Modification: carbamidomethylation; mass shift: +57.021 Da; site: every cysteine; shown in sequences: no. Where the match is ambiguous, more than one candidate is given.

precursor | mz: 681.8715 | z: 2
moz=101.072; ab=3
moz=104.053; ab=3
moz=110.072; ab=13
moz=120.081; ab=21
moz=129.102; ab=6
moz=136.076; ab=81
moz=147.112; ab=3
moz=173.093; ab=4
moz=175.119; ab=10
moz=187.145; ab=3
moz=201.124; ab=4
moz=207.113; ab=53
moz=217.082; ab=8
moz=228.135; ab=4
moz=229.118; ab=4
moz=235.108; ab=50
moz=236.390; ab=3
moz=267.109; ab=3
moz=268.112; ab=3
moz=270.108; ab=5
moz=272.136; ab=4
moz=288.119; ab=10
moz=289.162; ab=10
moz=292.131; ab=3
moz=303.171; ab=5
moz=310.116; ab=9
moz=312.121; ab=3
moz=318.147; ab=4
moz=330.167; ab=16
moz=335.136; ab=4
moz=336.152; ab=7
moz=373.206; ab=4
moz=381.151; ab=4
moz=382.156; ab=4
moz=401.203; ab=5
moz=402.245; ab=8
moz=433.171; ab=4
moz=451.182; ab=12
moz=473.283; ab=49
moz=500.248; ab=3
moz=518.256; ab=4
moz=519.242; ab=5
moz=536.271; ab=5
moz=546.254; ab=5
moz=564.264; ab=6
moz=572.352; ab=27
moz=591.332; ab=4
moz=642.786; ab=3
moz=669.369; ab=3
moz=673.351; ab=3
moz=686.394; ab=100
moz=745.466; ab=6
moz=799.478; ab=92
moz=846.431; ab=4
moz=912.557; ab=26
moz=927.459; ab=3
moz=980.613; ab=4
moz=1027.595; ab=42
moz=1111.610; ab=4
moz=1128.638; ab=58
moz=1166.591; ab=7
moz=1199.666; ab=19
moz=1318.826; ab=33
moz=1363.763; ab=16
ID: YATDLLNVALNR - confident, 99%
Formula: C60H99N17O19
Theoretical neutral mass: 1361.7303 Da
Mass error: -1.4 ppm
Protein match: 3-keto-steroid reductase/17-beta-hydroxysteroid dehydrogenase 7 (Hsd17b7, Q62904)
Annotated peaks:
  686.394 y6
  799.478 y7
  136.076 immonium Y
  1128.638 y10
  207.113 a2
  235.108 b2
  473.283 y4
  1027.595 y9
  572.352 y5
  912.557 y8
  1199.666 y11
  330.167 int TDL
  451.182 b4
  175.119 y1
  288.119 int ATD
  289.162 y2
  217.082 int TD
  402.245 y3
  336.152 b3
  564.264 b5
  546.254 b5-18
  536.271 a5
  270.108 int ATD-18
  401.203 int ATDL
  591.332 y11-18^2+
  228.135 int LN
  433.171 b4-18
  229.118 int DL
  272.136 y2-17
  201.124 int DL-28
  1111.610 y10-17
  318.147 b3-18
  173.093 int AT
  669.369 y6-17

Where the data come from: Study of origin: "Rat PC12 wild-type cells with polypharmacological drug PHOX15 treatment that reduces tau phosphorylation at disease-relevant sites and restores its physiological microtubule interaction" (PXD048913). Sample species: Rattus norvegicus. Proteins were subjected to digestion with trypsin. Note that the instrument was Q Exactive.